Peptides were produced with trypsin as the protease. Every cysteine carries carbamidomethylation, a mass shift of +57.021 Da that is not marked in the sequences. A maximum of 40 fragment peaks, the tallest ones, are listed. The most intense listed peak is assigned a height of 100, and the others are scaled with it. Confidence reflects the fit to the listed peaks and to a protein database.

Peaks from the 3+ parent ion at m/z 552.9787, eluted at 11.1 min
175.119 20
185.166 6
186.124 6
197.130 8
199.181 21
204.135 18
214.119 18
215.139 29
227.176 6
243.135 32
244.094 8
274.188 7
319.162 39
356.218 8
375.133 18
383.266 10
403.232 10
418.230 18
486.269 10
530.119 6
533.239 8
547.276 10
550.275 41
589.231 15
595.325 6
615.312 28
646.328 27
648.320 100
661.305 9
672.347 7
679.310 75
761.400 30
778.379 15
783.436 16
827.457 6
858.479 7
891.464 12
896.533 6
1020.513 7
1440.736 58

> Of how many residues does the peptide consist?
It contains 15 residues.

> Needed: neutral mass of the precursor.
1655.914 Da, where the mass equals 3 times (m/z − 1.00728).

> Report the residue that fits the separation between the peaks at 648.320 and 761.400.
Subtraction gives 113.080, which matches the residue mass of leucine or isoleucine (L/I) (113.084).

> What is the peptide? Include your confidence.
#1 VGILVWDLITEVN[Deamidated]GK - firm, 99%

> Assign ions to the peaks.
186.12 y2-H2O | 204.14 y2 | 319.16 y3 | 383.27 b4 | 418.23 y4 | 547.28 y5 | 648.32 y6 | 761.40 y7 | 783.44 b7 | 896.53 b8

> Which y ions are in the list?
y2, y3, y4, y5, y6 and y7.

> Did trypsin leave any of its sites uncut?
No.

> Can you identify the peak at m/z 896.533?
The m/z 896.533 peak is b8, meaning the first 8 residues (VGILVWDL), charge 1+.

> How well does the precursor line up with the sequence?
Calc. m/z 552.9784, error +0.5 ppm.